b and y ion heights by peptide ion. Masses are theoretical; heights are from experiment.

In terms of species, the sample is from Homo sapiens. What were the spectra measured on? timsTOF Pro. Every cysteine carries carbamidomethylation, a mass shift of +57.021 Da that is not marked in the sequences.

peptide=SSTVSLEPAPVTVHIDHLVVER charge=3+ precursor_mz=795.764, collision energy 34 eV
276.119	37	b3
375.187	47	b4
462.219	23	b5
559.309	64	y9²⁺
575.304	45	b6
615.382	34	y5
659.367	88	y11²⁺
703.370	38	b14²⁺
704.346	34	b7
752.441	57	y6
757.428	34	y13²⁺
841.473	100	y15²⁺
872.436	54	b9
905.994	34	y16²⁺
962.536	65	y17²⁺
980.552	47	y8
1006.052	50	y18²⁺
1055.586	37	y19²⁺
1117.611	5	y9
1216.680	20	y10

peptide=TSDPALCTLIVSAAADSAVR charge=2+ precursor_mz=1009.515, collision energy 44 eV
472.204	85	b5
585.288	60	b6
618.321	89	y6
689.358	99	y7
745.319	57	b7
846.366	54	b8
847.427	54	y9
946.495	100	y10
1059.579	69	y11
1072.534	68	b10
1172.663	7	y12

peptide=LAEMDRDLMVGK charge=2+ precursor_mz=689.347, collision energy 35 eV
303.203	100	y3
818.455	87	y7
831.367	38	b7
944.451	81	b8
1064.523	50	y9
1075.491	36	b9
1174.559	44	b10
1193.565	36	y10

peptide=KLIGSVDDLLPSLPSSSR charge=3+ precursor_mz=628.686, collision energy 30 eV
414.727	43	b8²⁺
415.722	91	y8²⁺
436.215	40	y4
499.324	37	b5
533.268	49	y5
598.392	29	b6
646.352	15	y6
713.419	3	b7
733.384	26	y7
828.446	49	b8
830.437	100	y8
941.530	65	b9
943.521	24	y9
1054.614	38	b10
1056.605	22	y10
1171.632	6	y11

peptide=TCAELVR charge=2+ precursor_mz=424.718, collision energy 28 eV
274.187	36	y2
387.271	31	y3
462.165	56	b4
516.314	69	y4
587.351	100	y5
747.382	41	y6

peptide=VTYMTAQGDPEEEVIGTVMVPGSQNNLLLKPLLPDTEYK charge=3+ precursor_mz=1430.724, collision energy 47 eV
495.227	52	b4
795.371	31	b7
828.982	43	y14²⁺
852.392	53	b8
1070.586	100	y19²⁺
1120.120	46	y20²⁺
1451.599	34	b13

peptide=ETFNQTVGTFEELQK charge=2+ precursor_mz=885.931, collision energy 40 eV
231.098	25	b2
388.255	71	y3
492.209	8	b4
517.298	70	y4
620.267	88	b5
646.341	88	y5
721.315	67	b6
793.409	100	y6
820.384	77	b7
877.405	40	b8
894.457	38	y7
951.478	75	y8
1050.547	29	y9
1151.594	46	y10

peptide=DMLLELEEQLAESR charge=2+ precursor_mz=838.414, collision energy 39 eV
247.075	95	b2
360.159	57	b3
473.243	39	b4
575.315	51	y5
602.285	87	b5
703.373	37	y6
832.416	6	y7
961.458	27	y8
1074.543	100	y9
1203.585	55	y10

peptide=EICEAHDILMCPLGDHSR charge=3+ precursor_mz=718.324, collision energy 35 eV
391.201	92	y7²⁺
399.210	76	y3
471.217	78	y8²⁺
514.237	74	y4
532.207	58	b4
541.253	87	b9²⁺
571.258	47	y5
593.279	97	y10²⁺
649.821	55	y11²⁺
684.342	55	y6
707.334	49	y12²⁺
781.395	35	y7
811.382	67	y14²⁺
855.330	62	b7
941.426	27	y8
946.410	6	b16²⁺
955.919	100	y16²⁺
968.414	33	b8
1072.466	13	y9
1081.498	49	b9
1212.539	37	b10
1372.569	38	b11

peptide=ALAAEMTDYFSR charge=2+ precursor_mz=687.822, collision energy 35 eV
256.166	59	b3
409.219	51	y3
456.245	28	b5
572.283	43	y4
587.286	28	b6
687.310	49	y5
688.333	38	b7
788.357	29	y6
803.360	20	b8
919.398	100	y7
1048.440	34	y8
1119.478	36	y9
1190.515	34	y10

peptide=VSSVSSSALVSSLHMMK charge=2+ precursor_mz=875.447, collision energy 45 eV
546.253	81	y4
833.401	46	y7
932.469	65	y8
1045.553	100	y9
1116.590	43	y10
1203.622	54	y11
1204.642	50	b13
1290.654	47	y12
1341.701	27	b14

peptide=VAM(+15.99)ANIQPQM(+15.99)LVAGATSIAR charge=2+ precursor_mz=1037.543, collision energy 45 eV
389.185	57	b4
503.228	47	b5
547.320	74	y5
616.312	78	b6
618.357	14	y6
675.378	74	y7
744.371	100	b7
746.416	52	y8
845.484	34	y9
958.568	41	y10
969.482	40	b9
1116.518	55	b10
1229.602	37	b11
1233.662	46	y12
1330.715	41	y13
1458.773	49	y14

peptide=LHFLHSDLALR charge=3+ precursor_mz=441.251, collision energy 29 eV
251.150	61	b2
359.240	83	y3
398.219	52	b3
406.225	100	y7²⁺
472.324	67	y4
587.351	28	y5
648.362	37	b5
674.383	65	y6
811.442	35	y7
924.526	41	y8
1034.542	51	b9
1071.595	13	y9